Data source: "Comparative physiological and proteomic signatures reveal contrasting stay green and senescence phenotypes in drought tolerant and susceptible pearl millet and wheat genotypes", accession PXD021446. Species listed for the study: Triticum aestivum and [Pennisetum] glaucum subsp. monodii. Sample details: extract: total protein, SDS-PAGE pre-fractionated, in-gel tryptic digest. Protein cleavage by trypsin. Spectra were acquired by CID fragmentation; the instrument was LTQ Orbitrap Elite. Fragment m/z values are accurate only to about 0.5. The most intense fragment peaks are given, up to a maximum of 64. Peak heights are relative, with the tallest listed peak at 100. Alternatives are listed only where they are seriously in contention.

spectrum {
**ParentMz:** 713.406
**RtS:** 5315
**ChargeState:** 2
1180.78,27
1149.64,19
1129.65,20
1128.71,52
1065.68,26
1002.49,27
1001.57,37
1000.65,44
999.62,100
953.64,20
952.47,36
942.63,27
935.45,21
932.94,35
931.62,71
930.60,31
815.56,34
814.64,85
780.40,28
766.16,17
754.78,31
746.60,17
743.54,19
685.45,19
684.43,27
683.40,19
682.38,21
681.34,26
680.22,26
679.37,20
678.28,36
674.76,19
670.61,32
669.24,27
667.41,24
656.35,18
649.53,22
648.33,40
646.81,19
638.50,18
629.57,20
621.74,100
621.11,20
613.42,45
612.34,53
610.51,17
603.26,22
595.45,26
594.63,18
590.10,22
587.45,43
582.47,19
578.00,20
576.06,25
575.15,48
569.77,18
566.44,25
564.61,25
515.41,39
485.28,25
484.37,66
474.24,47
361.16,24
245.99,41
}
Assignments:
y2: 245.99
y3: 361.16
y4: 474.24
y5: 587.45
y7: 814.64
y8: 942.63
y9: 999.62
y10: 1128.71
y11²⁺: 621.74
b5: 484.37
b6: 612.34
b9: 952.47
b10: 1065.68
b11: 1180.78
y6-NH3: 684.43
b6-NH3: 595.45
b5 iso1: 485.28
y7 iso1: 815.56
b9 iso1: 953.64
y9 iso1: 1000.65
y10 iso1: 1129.65
Peptide call: LAIEGQLNLLDAR
Confidence in the match: almost certain, 99%
Next best: none in contention
Modifications: none
Calculated monoisotopic mass: 1424.7987 Da
Cleavages seen: 9 of 12
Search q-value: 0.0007
Measured neutral mass: 1424.797 Da
Order taken from the database: L1-A2, L7-N8, A12-R13